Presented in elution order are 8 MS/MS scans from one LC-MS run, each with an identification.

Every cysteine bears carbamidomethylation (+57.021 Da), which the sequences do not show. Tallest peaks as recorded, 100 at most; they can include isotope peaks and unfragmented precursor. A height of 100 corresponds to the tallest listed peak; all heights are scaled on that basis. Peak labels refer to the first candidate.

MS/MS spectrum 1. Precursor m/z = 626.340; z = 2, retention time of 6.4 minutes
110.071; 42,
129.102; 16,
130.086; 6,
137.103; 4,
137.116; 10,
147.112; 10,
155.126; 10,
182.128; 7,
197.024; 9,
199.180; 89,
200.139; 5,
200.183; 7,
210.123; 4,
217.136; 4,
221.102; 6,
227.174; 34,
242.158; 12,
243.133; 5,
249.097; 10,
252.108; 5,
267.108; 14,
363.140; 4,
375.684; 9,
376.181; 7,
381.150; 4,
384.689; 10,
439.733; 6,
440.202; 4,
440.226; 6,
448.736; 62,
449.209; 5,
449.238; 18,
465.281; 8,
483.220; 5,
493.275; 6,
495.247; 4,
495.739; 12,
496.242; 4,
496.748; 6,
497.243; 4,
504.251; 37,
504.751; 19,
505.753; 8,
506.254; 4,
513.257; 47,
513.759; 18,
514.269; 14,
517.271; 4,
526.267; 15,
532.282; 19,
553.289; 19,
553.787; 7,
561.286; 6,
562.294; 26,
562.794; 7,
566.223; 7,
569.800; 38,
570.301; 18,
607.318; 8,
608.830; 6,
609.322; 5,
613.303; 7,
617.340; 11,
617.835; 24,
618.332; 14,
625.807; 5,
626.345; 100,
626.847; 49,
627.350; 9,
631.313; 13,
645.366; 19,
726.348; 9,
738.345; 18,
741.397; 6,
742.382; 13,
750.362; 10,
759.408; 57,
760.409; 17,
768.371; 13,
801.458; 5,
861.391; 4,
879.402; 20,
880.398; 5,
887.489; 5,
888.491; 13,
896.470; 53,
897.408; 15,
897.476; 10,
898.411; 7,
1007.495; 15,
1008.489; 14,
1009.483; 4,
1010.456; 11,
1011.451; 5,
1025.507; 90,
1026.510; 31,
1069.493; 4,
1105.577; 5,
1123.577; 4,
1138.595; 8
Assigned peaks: 626.345: prec^2, 1025.507: y8, 199.180: a2, 448.736: y7^2, 759.408: y6, 896.470: y7, 626.847: prec^2 M+1, 513.257: y8^2, 110.071: immonium H, 569.800: y9^2, 504.251: y8-H2O^2, 227.174: b2, 1026.510: y8 M+1, 504.751: y8-H2O^2 M+1, 532.282: y4, 645.366: y5, 553.289: b9^2, 449.238: y7^2 M+1, 513.759: y8^2 M+1, 570.301: y9^2 M+1, 760.409: y6 M+1, 129.102: y1-H2O, 1007.495: y8-H2O, 514.269: y4-H2O, 267.108: internal-EH, 742.382: y6-NH3, 617.340: prec-H2O^2, 147.112: y1, 249.097: internal-EH-H2O, 897.476: y7 M+1, 627.350: prec^2 M+2, 465.281: a4, 607.318: b5, 1138.595: y9, 376.181: y3, 200.183: a2 M+1, 553.787: b9^2 M+1, 439.733: y7-H2O^2, 561.286: y9-NH3^2, 493.275: b4, 440.226: y7-NH3^2, 741.397: y6-H2O, 130.086: y1-NH3, 252.108: internal-HN, 1105.577: b9, 243.133: internal-IE, 381.150: internal-EHN, 363.140: internal-EHN-H2O
Best match: IIEHNIRNDK
Match probability: 99%
Close rivals: none found

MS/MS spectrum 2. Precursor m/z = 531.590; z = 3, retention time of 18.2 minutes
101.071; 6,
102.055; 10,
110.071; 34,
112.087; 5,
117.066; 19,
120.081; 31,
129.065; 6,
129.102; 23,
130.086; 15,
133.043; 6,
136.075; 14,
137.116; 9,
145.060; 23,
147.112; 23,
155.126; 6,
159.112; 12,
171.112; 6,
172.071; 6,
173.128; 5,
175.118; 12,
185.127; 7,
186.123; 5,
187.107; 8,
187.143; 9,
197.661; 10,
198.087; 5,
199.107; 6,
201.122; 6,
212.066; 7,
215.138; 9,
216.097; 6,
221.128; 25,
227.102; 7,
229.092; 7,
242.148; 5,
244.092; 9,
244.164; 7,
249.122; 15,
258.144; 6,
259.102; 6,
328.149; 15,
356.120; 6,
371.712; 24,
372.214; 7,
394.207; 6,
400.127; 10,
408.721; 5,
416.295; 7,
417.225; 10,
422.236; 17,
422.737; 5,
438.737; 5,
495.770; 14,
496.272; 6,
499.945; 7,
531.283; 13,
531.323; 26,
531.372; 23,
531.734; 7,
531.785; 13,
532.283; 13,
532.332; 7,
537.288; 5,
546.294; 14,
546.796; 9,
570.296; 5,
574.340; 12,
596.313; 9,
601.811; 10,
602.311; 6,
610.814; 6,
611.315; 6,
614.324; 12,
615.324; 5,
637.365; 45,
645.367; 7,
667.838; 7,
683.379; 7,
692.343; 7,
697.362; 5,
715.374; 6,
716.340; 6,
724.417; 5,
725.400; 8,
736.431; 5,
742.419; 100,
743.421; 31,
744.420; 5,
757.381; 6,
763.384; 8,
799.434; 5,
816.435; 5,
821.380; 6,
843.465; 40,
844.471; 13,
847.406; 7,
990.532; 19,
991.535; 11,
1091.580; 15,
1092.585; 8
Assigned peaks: 742.419: y6, 843.465: y7, 743.421: y6 M+1, 120.081: immonium F, 221.128: internal-TF-CO, 371.712: y6^2, 147.112: y1, 129.102: y1-H2O, 145.060: b2, 990.532: y8, 117.066: a2, 422.236: y7^2, 249.122: internal-TF, 1091.580: y9, 130.086: y1-NH3, 546.294: y9^2, 495.770: y8^2, 844.471: y7 M+1, 991.535: y8 M+1, 601.811: y10-H2O^2, 102.055: immonium E, 596.313: internal-PNRVE, 546.796: y9^2 M+1, 244.092: internal-NE, 1092.585: y9 M+1, 229.092: internal-NN, 372.214: y6^2 M+1, 667.838: y11^2, 645.367: y5, 259.102: b3, 602.311: y10-H2O^2 M+1, 199.107: internal-TP, 258.144: y2-H2O, 171.112: internal-TP-CO, 216.097: internal-NE-CO, 610.814: y10^2, 172.071: internal-GN, 716.340: y12-NH3^2, 611.315: y10^2 M+1, 356.120: b4-NH3, 496.272: y8^2 M+1, 744.420: y6 M+2, 422.737: y7^2 M+1, 537.288: y9-H2O^2, 112.087: immonium R-NH3
Best match: SGNNETFTPNRVEK
Match probability: 99%
Close rivals: none found

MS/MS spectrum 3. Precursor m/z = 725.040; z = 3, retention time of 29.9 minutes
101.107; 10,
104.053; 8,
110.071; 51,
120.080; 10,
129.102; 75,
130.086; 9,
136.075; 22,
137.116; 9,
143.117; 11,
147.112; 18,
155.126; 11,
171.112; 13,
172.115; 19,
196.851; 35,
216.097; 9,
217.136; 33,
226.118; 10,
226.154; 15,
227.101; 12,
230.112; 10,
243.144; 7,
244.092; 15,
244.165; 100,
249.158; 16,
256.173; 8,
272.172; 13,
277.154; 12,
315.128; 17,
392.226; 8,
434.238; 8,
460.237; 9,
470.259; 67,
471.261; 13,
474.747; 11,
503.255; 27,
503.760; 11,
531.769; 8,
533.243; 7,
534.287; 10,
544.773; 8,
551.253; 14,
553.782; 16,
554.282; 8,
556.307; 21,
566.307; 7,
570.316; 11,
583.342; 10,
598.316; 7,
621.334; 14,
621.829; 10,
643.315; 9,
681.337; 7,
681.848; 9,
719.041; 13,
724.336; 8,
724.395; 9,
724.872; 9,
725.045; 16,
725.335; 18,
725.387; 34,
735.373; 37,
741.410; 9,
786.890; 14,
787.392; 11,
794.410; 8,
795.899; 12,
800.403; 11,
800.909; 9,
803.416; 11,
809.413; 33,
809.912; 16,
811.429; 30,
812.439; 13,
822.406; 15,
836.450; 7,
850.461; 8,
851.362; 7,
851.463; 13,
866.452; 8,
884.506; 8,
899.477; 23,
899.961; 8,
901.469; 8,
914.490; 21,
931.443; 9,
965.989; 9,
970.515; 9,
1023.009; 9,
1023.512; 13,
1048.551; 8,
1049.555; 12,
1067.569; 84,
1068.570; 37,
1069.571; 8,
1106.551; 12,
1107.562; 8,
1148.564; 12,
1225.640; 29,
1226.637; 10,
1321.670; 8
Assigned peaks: 244.165: y2, 1067.569: y11, 129.102: y1-H2O, 470.259: y4, 110.071: immonium H, 1068.570: y11 M+1, 809.413: y17^2, 811.429: b8, 1225.640: y13, 503.255: b10^2, 899.477: y9, 556.307: b5, 147.112: y1, 315.128: internal-NEA, 725.045: prec^3, 553.782: b11^2, 809.912: y17^2 M+1, 226.154: y2-H2O, 244.092: internal-NE, 551.253: internal-PSAHGT, 786.890: b17-H2O^2, 719.041: prec-H2O^3, 471.261: y4 M+1, 812.439: b8 M+1, 1023.512: y21^2 M+1, 1106.551: b11, 795.899: b17^2, 1049.555: y11-H2O, 227.101: internal-PE, 503.760: b10^2 M+1, 787.392: b17-H2O^2 M+1, 800.403: y17-H2O^2, 474.747: b9^2, 226.118: b2-NH3, 1226.637: y13 M+1, 534.287: y11^2, 101.107: a1, 583.342: y5, 230.112: internal-ASA, 130.086: y1-NH3, 216.097: internal-NE-CO, 965.989: y20^2, 800.909: y17-H2O^2 M+1, 1023.009: y21^2, 970.515: y10, 681.848: y14^2, 741.410: y7, 1069.571: y11 M+2, 554.282: b11^2 M+1, 794.410: b8-NH3, 1107.562: b11 M+1, 901.469: y19^2, 544.773: b11-H2O^2, 243.144: b2, 681.337: b14^2, 566.307: y5-NH3
Best match: KNEALPSAHGTPASASALPEPK
Match probability: 90%
Close rivals: none found

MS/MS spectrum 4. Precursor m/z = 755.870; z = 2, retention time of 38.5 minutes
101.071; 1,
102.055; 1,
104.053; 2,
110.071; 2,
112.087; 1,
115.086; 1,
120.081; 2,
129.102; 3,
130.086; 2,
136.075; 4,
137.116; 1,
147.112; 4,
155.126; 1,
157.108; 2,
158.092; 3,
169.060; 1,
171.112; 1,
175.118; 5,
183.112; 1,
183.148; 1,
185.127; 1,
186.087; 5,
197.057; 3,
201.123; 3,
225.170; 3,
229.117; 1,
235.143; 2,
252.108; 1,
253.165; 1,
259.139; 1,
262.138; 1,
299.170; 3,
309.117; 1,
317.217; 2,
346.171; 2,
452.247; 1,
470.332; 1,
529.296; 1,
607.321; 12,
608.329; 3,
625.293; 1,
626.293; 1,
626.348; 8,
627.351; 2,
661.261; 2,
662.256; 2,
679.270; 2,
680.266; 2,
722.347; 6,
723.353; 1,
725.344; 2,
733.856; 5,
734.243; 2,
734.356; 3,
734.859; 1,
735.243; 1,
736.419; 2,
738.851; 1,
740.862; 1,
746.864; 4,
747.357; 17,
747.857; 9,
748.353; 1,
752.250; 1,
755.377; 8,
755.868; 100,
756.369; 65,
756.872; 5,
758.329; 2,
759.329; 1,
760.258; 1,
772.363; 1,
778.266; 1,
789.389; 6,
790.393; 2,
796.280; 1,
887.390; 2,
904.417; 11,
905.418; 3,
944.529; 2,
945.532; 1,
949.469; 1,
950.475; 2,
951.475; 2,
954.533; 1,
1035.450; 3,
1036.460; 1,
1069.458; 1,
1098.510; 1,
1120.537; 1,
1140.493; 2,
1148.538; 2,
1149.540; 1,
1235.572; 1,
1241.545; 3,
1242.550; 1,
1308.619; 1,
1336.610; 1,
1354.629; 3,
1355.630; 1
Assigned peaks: 755.868: prec^2, 756.369: prec^2 M+1, 747.357: prec-NH3^2, 607.321: y5, 904.417: b8, 747.857: prec-NH3^2 M+1, 722.347: y6, 789.389: b7, 756.872: prec^2 M+2, 175.118: y1, 746.864: prec-H2O^2, 905.418: b8 M+1, 1354.629: y12, 201.123: internal-LS, 1035.450: b9, 1241.545: y11, 608.329: y5 M+1, 158.092: y1-NH3, 1148.538: b10, 104.053: immonium M, 887.390: b8-NH3, 157.108: y1-H2O, 790.393: b7 M+1, 1140.493: y10, 346.171: y3-NH3, 259.139: y2-NH3, 723.353: y6 M+1, 1120.537: a10, 112.087: immonium R-NH3, 748.353: prec-NH3^2 M+2, 183.112: internal-LS-H2O, 1355.630: y12 M+1, 772.363: b7-NH3, 1069.458: y9, 1036.460: b9 M+1, 1308.619: a12, 1336.610: b12, 1242.550: y11 M+1, 1235.572: b11, 1149.540: b10 M+1, 253.165: b2-NH3
Best match: RITATMDDMLSTR
Match probability: 99%
Close rivals: none found

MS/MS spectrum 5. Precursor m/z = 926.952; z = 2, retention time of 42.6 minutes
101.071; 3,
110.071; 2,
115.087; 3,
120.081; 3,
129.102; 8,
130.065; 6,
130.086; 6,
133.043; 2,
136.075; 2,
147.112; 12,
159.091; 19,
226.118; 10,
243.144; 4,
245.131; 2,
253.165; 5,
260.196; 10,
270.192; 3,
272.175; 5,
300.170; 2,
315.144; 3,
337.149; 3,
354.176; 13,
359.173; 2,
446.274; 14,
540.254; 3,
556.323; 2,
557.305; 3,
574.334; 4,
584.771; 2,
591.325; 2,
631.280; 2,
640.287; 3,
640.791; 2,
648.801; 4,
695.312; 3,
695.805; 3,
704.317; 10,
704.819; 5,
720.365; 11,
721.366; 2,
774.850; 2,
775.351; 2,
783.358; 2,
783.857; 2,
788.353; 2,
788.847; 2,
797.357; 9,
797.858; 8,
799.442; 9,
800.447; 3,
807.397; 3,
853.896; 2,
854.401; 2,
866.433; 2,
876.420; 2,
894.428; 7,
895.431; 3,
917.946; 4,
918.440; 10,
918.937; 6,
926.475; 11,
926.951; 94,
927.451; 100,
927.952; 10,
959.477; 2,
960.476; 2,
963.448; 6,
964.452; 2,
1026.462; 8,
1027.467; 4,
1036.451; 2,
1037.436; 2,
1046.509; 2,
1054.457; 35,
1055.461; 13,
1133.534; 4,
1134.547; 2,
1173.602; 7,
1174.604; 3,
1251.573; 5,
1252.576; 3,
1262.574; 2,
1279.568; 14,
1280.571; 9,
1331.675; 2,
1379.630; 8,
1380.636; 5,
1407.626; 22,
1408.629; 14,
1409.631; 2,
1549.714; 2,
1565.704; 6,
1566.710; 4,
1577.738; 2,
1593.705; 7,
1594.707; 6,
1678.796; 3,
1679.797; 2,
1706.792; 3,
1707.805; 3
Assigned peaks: 927.451: prec^2 M+1, 926.951: prec^2, 1054.457: b9, 1407.626: b12, 159.091: immonium W, 1408.629: b12 M+1, 1279.568: b11, 446.274: y3, 1055.461: b9 M+1, 354.176: internal-PQQ, 147.112: y1, 720.365: b6, 226.118: internal-PQ, 927.952: prec^2 M+2, 918.440: prec-NH3^2, 260.196: y2, 704.317: b12^2, 799.442: y6, 797.357: b13^2, 1280.571: b11 M+1, 129.102: y1-H2O, 797.858: b13^2 M+1, 1026.462: a9, 1379.630: a12, 894.428: b8, 1593.705: b13, 918.937: prec-NH3^2 M+1, 130.086: y1-NH3, 1594.707: b13 M+1, 1565.704: y13-H2O, 272.175: internal-WI-CO, 253.165: b2-NH3, 704.819: b12^2 M+1, 1380.636: a12 M+1, 1251.573: a11, 917.946: prec-H2O^2, 574.334: y4, 1566.710: y13-H2O M+1, 1027.467: a9 M+1, 1133.534: y9, 640.287: b11^2, 540.254: internal-PQQW, 807.397: b7, 895.431: b8 M+1, 101.071: immonium Q, 1252.576: a11 M+1, 695.312: b12-H2O^2, 1678.796: a14, 1706.792: b14, 120.081: immonium F, 270.192: b2, 800.447: y6 M+1, 557.305: y4-NH3, 315.144: internal-QW, 1707.805: b14 M+1, 695.805: b12-NH3^2, 721.366: b6 M+1, 866.433: a8, 788.847: b13-NH3^2, 783.857: y13-H2O^2 M+1, 640.791: b11^2 M+1, 1679.797: a14 M+1, 854.401: b14^2 M+1, 591.325: b5, 1409.631: b12 M+2, 1036.451: b9-H2O, 959.477: y7, 556.323: y4-H2O, 788.353: b13-H2O^2, 1262.574: y10, 853.896: b14^2, 876.420: b8-H2O, 783.358: y13-H2O^2, 1037.436: b9-NH3, 133.043: immonium C(cam), 960.476: y7 M+1, 631.280: b11-H2O^2, 1046.509: y8, 300.170: internal-WI
Best match: LRSSFESSCPQQWIK
Match probability: 99%
Close rivals: none found

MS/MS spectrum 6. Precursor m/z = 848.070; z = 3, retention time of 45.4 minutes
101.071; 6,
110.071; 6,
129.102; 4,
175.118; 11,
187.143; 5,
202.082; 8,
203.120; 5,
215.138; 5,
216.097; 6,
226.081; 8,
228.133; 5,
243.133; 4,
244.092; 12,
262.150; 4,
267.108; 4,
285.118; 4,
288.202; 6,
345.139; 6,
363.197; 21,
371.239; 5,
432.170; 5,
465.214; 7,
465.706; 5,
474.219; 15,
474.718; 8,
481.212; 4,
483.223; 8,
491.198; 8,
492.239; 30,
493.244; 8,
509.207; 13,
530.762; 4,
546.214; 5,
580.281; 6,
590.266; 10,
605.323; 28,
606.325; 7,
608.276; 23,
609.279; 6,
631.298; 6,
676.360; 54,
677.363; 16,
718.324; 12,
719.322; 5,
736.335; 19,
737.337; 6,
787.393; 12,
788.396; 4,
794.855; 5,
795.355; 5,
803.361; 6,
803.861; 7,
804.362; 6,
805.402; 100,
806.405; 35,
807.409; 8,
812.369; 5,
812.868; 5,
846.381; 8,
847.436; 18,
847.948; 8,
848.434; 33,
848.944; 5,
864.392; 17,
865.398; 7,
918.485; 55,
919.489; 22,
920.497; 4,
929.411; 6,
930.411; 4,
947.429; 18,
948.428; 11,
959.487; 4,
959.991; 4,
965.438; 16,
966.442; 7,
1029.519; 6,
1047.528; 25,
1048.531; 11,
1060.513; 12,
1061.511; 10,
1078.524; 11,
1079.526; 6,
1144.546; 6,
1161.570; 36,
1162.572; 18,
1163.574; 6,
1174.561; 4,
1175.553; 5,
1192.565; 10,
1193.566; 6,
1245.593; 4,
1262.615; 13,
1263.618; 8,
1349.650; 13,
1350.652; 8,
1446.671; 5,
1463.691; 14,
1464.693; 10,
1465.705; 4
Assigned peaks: 805.402: y7, 918.485: y8, 676.360: y6, 1161.570: y10, 806.405: y7 M+1, 492.239: y4, 605.323: y5, 1047.528: y9, 608.276: b5, 919.489: y8 M+1, 363.197: y3, 736.335: b6, 1162.572: y10 M+1, 947.429: b8-H2O, 864.392: b7, 965.438: b8, 677.363: y6 M+1, 474.219: b8-H2O^2, 1463.691: y13, 1349.650: y12, 509.207: b4, 1262.615: y11, 718.324: b6-H2O, 1060.513: b9-H2O, 244.092: b2, 787.393: y7-H2O, 1048.531: y9 M+1, 175.118: y1, 1078.524: b9, 948.428: b8-H2O M+1, 1464.693: y13 M+1, 1192.565: b10, 1061.511: b9-H2O M+1, 590.266: b5-H2O, 483.223: b8^2, 474.718: b8-H2O^2 M+1, 807.409: y7 M+2, 1263.618: y11 M+1, 493.244: y4 M+1, 1350.652: y12 M+1, 202.082: internal-NS, 226.081: b2-H2O, 846.381: b7-H2O, 491.198: b4-H2O, 803.861: b14-NH3^2, 865.398: b7 M+1, 966.442: b8 M+1, 606.325: y5 M+1, 345.139: internal-TNE, 1163.574: y10 M+2, 803.361: b14-H2O^2, 1079.526: b9 M+1, 737.337: b6 M+1, 1029.519: y9-H2O, 1144.546: y10-NH3, 216.097: a2, 1193.566: b10 M+1, 101.071: immonium Q, 804.362: b14-NH3^2 M+1, 110.071: immonium H, 631.298: b11-H2O^2, 580.281: a5, 609.279: b5 M+1, 812.369: b14^2, 812.868: b14^2 M+1, 228.133: internal-VQ, 215.138: internal-TL, 1446.671: y13-NH3, 719.322: b6-H2O M+1, 187.143: internal-TL-CO, 432.170: internal-STNE, 788.396: y7-H2O M+1, 262.150: y2, 481.212: a4, 1174.561: b10-H2O, 530.762: b9-H2O^2, 243.133: internal-EI, 920.497: y8 M+2, 1245.593: y11-NH3, 1465.705: y13 M+2
Best match: ENQHVQQTLNSTNEIEALETSR via the M+1 peak
Match probability: 90%
Close rivals: none found

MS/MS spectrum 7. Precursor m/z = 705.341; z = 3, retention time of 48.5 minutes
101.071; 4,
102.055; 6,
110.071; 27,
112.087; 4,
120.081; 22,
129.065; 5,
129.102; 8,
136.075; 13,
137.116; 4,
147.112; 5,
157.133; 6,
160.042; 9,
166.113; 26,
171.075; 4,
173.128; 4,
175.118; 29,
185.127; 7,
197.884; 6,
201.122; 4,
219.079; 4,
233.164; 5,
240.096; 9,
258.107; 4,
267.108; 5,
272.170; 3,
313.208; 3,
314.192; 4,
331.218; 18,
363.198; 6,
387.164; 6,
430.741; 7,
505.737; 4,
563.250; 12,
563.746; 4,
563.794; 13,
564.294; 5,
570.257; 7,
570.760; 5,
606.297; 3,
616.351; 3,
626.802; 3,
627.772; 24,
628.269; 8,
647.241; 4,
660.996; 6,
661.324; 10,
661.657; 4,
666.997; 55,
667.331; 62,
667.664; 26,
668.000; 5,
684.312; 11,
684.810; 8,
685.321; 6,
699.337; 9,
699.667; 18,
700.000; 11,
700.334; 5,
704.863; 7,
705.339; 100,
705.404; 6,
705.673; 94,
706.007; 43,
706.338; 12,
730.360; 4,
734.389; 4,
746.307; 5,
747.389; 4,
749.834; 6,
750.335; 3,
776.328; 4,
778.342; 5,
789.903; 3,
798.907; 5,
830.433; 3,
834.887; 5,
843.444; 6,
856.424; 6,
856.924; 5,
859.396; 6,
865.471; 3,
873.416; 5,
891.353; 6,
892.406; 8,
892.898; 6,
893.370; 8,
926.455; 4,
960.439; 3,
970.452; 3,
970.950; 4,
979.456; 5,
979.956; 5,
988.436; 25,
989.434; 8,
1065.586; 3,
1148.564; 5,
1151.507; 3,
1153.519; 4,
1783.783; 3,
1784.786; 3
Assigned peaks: 705.339: prec^3, 705.673: prec^3 M+1, 667.331: y16^3 M+1, 666.997: y16^3, 706.007: prec^3 M+2, 175.118: y1, 110.071: immonium H, 667.664: y16^3 M+2, 166.113: y2^2, 988.436: b8, 627.772: b10^2, 699.667: prec-NH3^3, 331.218: y2, 563.794: y9^2, 563.250: b9^2, 706.338: prec^3 M+3, 684.312: b11^2, 700.000: prec-NH3^3 M+1, 699.337: prec-H2O^3, 628.269: b10^2 M+1, 684.810: b11^2 M+1, 892.406: b15^2, 989.434: b8 M+1, 430.741: y7^2, 856.424: y14^2, 859.396: b7, 102.055: immonium E, 749.834: b12^2, 843.444: y7-NH3, 746.307: b6, 564.294: y9^2 M+1, 856.924: y14^2 M+1, 834.887: b14^2, 668.000: y16^3 M+3, 798.907: y13^2, 267.108: internal-EH, 700.334: prec-NH3^3 M+2, 730.360: y6-NH3, 970.950: b16^2 M+1, 734.389: y12^2, 112.087: immonium R-NH3, 219.079: a2, 647.241: b5, 314.192: y2-NH3, 747.389: y6, 960.439: a8, 313.208: y2-H2O, 970.452: b16^2, 1783.783: b15, 750.335: b12^2 M+1, 789.903: y13-H2O^2, 1784.786: b15 M+1, 616.351: y5
Best match: DMRDEVLEHELMVADRR
Match probability: 99%
Close rivals: none found

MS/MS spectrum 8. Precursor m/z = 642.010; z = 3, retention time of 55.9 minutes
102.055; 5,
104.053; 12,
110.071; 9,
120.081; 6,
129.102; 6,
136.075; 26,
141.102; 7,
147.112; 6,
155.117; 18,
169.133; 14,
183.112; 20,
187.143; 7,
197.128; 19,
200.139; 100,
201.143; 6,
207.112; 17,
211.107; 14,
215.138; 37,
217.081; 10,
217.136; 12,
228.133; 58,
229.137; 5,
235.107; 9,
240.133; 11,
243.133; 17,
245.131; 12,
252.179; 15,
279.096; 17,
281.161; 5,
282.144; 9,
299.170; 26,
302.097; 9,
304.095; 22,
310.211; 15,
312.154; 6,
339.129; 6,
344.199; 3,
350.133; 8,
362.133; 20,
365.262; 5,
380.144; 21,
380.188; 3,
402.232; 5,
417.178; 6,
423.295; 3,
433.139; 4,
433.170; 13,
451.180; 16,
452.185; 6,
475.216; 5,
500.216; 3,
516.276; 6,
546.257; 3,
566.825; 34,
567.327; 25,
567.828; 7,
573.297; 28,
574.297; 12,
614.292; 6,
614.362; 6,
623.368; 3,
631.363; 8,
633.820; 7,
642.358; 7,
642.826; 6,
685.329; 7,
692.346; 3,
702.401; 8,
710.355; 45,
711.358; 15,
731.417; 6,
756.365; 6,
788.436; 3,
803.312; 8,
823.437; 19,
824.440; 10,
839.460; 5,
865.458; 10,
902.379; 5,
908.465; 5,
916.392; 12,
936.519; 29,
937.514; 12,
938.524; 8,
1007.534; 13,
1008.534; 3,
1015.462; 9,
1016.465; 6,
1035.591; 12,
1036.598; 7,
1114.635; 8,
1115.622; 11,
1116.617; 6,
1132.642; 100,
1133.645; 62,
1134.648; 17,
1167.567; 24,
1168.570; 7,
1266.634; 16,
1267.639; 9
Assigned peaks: 200.139: a2, 1132.642: y11, 1133.645: y11 M+1, 228.133: b2, 710.355: y7, 215.138: internal-TL, 566.825: y11^2, 936.519: y9, 573.297: y6, 136.075: immonium Y, 299.170: b3, 567.327: y11^2 M+1, 380.144: internal-YDT, 362.133: internal-YDT-H2O, 823.437: y8, 197.128: internal-PV, 279.096: internal-YD, 1134.648: y11 M+2, 207.112: internal-AY-CO, 451.180: internal-AYDT, 310.211: internal-LPV, 711.358: y7 M+1, 169.133: internal-PV-CO, 211.107: b2-NH3, 937.514: y9 M+1, 574.297: y6 M+1, 1035.591: y10, 1115.622: y11-NH3, 217.081: internal-DT, 824.440: y8 M+1, 282.144: b3-NH3, 110.071: immonium H, 235.107: internal-AY, 1114.635: y11-H2O, 350.133: internal-AYD, 938.524: y9 M+2, 187.143: internal-TL-CO, 1036.598: y10 M+1, 567.828: y11^2 M+2, 129.102: y1-H2O, 201.143: a2 M+1, 516.276: y5, 147.112: y1, 452.185: internal-AYDT M+1, 1116.617: y11-NH3 M+1, 614.362: y12-H2O^2, 229.137: b2 M+1, 402.232: y4, 281.161: b3-H2O, 423.295: internal-LPVL, 623.368: y12^2, 692.346: y7-H2O
Best match: NLAYDTLPVLIHGNGPTK via the M+1 peak
Match probability: 90%
Close rivals: none found

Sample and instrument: The sample was taken from Homo sapiens. The peptides come from proteins digested with trypsin. Fragmented using HCD.